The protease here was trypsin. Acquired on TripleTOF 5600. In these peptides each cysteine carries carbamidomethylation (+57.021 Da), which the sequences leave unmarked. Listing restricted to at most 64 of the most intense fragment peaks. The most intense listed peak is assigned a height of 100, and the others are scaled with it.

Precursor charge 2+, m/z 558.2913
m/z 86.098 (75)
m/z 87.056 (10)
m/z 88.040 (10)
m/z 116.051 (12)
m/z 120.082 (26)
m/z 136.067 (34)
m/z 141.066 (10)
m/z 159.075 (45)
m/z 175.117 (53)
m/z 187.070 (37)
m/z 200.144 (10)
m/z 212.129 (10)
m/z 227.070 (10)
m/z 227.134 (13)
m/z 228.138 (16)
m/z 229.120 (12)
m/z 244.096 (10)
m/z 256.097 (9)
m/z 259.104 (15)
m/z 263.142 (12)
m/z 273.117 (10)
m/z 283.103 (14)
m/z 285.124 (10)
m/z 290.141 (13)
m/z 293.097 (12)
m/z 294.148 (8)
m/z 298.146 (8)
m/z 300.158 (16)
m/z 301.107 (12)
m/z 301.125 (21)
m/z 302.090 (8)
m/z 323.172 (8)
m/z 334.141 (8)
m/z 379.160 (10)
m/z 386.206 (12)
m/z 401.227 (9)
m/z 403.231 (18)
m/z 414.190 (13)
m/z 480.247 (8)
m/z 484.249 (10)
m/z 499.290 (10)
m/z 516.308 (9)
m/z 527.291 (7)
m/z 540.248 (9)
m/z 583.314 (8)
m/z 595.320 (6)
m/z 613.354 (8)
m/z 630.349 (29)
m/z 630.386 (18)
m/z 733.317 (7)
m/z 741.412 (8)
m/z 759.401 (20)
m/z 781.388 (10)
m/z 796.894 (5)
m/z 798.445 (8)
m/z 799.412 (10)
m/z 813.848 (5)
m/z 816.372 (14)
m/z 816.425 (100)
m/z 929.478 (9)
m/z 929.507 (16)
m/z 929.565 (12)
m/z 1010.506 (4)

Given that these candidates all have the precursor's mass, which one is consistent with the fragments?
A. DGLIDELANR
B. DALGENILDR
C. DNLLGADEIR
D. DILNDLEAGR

Option B. Count of matched b and y ions: 1 for A, 10 for B, 1 for C and 2 for D.

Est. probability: 0.90
Annotation: imm(L/I) 86.098, imm(N) 87.056, a(1) 88.040, a(2) 159.075, y(1) 175.117, b(2) 187.070, y(2)-17 273.117, y(2) 290.141, b(3) 300.158, y(3)-17 386.206, y(3) 403.231, y(4)-17 499.290, y(4) 516.308, y(5) 630.349, y(6) 759.401, y(7) 816.425, y(8) 929.507